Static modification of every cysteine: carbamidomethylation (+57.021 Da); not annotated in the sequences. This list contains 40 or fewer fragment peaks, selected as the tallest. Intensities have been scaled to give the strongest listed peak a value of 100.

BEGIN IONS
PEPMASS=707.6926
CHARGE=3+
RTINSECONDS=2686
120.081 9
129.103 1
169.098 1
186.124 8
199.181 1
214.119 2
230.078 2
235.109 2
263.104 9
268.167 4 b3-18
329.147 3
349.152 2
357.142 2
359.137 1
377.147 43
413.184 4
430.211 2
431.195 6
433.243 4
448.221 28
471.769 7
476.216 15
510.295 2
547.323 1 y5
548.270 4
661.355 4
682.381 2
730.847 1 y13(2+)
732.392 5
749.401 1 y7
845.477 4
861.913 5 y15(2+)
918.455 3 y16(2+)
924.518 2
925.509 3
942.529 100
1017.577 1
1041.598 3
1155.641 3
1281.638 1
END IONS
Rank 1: ATIIYVTHDQTEAMTLGTR
Posterior probability: 90%
Mods: none
Chemical formula: C91H149N25O31S
Precursor mass error: -0.6 ppm
Cleavages seen: 5 of 18
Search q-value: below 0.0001
Measured neutral mass: 2120.056 Da
Order not shown by the fragments: A1-I3, Y5-V6, T7-E12, A13-M14, T15-R19

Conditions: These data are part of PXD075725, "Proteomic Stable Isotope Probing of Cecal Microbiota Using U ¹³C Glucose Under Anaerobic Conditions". Recorded for this sample: organism: mouse cecal microbiota; treatment: 100% U-13C glucose labelling; medium: deoxygenated M9 medium with 0.3 g/L sodium thioglycolate; setting: anaerobic incubation. For digestion, trypsin was used. Instrument used: Orbitrap Fusion Lumos. Fragmentation used: HCD.